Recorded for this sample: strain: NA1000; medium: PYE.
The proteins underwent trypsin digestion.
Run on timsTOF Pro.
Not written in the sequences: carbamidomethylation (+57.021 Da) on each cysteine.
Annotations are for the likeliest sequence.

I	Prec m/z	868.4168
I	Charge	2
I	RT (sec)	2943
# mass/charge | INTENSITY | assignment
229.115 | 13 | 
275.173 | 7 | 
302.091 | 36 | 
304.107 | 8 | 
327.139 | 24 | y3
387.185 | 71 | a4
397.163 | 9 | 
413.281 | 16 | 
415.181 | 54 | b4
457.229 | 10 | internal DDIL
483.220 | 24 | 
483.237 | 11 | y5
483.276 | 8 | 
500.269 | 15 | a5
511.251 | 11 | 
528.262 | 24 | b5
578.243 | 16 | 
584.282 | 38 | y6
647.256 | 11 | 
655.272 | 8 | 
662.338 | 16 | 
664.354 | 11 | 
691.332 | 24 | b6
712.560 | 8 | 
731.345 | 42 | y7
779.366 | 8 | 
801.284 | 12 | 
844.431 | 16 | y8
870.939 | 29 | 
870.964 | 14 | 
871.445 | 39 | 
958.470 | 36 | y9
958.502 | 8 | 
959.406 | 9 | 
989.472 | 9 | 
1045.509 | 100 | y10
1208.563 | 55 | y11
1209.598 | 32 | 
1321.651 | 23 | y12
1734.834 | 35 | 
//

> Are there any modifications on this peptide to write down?
Negative.

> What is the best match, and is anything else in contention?
* ADDILYSNLFTGVHGN | 99%

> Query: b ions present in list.
b4, b5 and b6.

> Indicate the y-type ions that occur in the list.
y3, y5, y6, y7, y8, y9, y10, y11 and y12.